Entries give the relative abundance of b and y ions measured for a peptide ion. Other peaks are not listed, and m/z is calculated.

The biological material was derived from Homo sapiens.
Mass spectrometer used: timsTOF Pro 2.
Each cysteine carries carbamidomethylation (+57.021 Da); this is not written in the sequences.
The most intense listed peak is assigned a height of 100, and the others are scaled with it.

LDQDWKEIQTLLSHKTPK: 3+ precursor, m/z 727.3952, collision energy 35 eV
[244.166:63] = y2
[345.213:56] = y3
[349.203:69] = y6^2+
[357.177:50] = b3
[458.214:58] = b7^2+
[462.287:62] = y8^2+
[472.204:62] = b4
[473.308:43] = y4
[512.811:47] = y9^2+
[576.840:72] = y10^2+
[578.785:69] = b9^2+
[610.367:66] = y5
[629.309:14] = b10^2+
[633.382:66] = y11^2+
[658.283:39] = b5
[685.851:61] = b11^2+
[697.399:100] = y6
[697.904:63] = y12^2+
[742.393:35] = b12^2+
[786.378:38] = b6
[810.483:35] = y7
[854.991:68] = y14^2+
[912.504:62] = y15^2+
[915.421:46] = b7
[918.486:78] = b15^2+
[923.567:48] = y8
[969.010:66] = b16^2+
[976.534:54] = y16^2+
[1017.536:47] = b17^2+
[1024.615:48] = y9
[1028.505:83] = b8
[1034.047:65] = y17^2+
[1370.695:59] = b11

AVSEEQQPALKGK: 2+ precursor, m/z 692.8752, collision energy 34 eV
[204.134:41] = y2
[258.145:34] = b3
[332.229:35] = y3
[387.187:26] = b4
[445.313:58] = y4
[516.230:44] = b5
[516.350:35] = y5
[613.403:100] = y6
[644.289:16] = b6
[741.462:29] = y7
[772.347:20] = b7
[869.400:33] = b8
[869.520:20] = y8
[940.437:8] = b9
[998.563:27] = y9
[1053.521:44] = b10
[1127.605:25] = y10
[1181.616:9] = b11
[1214.638:4] = y11
[1238.638:25] = b12

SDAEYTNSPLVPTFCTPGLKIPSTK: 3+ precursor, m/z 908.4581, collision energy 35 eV
[274.103:49] = b3
[403.146:81] = b4
[432.245:56] = y4
[470.795:54] = y9^2+
[566.209:36] = b5
[667.257:50] = b6
[673.424:29] = y6
[725.392:46] = y13^2+
[773.919:85] = y14^2+
[781.300:56] = b7
[823.453:69] = y15^2+
[868.332:100] = b8
[928.521:70] = y17^2+
[940.583:62] = y9
[972.037:88] = y18^2+
[1029.059:66] = y19^2+
[1078.469:32] = b10
[1079.583:48] = y20^2+
[1146.564:27] = b21^2+
[1161.114:55] = y21^2+
[1177.537:45] = b11
[1225.635:71] = y22^2+

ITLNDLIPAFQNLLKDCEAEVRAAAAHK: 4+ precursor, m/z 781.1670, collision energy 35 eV
[328.223:66] = b3
[412.248:80] = y8^2+
[442.266:61] = b4
[512.288:54] = y10^2+
[557.293:40] = b5
[670.377:61] = b6
[714.338:69] = y13^2+
[724.421:55] = y7
[783.461:70] = b7
[834.928:72] = y15^2+
[891.470:100] = y16^2+
[948.491:84] = y17^2+
[985.524:28] = b17^2+
[1012.521:62] = y18^2+
[1023.569:34] = y10
[1085.564:67] = b19^2+
[1086.055:64] = y19^2+
[1170.100:57] = y21^2+
[1226.678:45] = b11
[1427.670:23] = y13
[1555.765:38] = y14